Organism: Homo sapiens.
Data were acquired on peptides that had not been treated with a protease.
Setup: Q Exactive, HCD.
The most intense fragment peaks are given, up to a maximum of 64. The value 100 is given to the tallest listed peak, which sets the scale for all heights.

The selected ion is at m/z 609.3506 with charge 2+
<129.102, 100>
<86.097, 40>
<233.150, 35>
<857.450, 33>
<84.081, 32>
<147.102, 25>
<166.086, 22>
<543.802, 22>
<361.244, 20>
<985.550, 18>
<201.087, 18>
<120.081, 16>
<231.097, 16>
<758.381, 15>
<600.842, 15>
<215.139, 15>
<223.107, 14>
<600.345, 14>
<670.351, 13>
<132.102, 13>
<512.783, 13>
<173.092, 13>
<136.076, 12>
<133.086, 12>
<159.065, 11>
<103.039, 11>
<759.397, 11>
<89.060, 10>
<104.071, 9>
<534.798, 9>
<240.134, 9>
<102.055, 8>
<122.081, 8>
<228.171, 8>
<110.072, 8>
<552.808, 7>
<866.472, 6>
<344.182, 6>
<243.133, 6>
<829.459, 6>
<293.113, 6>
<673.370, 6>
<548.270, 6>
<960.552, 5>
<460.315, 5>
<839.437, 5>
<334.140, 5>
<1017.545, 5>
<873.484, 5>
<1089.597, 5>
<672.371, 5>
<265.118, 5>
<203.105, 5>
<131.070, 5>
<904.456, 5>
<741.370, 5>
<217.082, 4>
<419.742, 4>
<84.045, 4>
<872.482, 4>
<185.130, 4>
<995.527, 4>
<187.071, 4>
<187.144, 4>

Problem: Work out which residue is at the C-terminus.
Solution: The residue is leucine or isoleucine (L/I).

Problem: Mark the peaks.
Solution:
y(1) +L	132.102
y(2) +T	233.150
y(3) +K	361.244
y(4) +V	460.315
y(8)	960.552
y(9) +E	1089.597
b(6)	758.381
b(7) +V	857.450
b(8) +K	985.550
b(9)++ +T	543.802
y(2)-H2O	215.139
b(2)-H2O	240.134
b(7)-H2O	839.437
b(9)-H2O++	534.798
a(7)	829.459
parent-H2O++	600.345
parent-NH3++	600.842
immonium E-H2O	84.045
immonium K-NH3	84.081
immonium L/I	86.097
immonium E	102.055

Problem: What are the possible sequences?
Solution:
1. KENWTVVKTL | very strong

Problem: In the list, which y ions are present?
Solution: y1, y2, y3, y4, y8 and y9.

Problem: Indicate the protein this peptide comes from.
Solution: Chromatin assembly factor 1 subunit B (CHAF1B, Q13112), residues 116 to 125.

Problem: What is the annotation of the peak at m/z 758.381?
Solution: Peak m/z 758.381 -> b(6): the first 6 residues (KENWTV), charge 1+.